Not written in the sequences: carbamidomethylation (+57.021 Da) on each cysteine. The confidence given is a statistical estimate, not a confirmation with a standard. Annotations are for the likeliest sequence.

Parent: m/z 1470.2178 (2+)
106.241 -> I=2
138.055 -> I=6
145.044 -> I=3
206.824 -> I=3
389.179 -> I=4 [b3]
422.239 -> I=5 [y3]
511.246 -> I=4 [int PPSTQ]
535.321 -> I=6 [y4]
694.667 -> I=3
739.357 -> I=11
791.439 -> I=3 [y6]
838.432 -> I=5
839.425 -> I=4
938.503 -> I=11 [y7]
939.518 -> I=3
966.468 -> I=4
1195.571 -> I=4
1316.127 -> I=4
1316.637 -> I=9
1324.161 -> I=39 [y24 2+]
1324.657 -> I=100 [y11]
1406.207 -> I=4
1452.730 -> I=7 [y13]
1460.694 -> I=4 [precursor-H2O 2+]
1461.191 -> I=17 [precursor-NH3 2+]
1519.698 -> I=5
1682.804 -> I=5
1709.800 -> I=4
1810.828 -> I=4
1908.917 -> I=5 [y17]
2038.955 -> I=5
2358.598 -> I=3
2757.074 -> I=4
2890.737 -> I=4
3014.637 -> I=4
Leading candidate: QYPPSTQVEVQNDGAESAVFQQLFQK as its M+1 isotope - moderate, 80%; QYPPSTQVEVQN(deam)DGAESAVFQQLFQK - very weak, 10%
Source protein: Villin-1 (VIL1, P09327)
Residues: 323-348
Measured neutral mass: 2938.421 Da (M+1 peak)

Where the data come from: Species sampled: Homo sapiens. Conditions of this sample: fraction: 09. Digested with trypsin. Precursors were fragmented using HCD.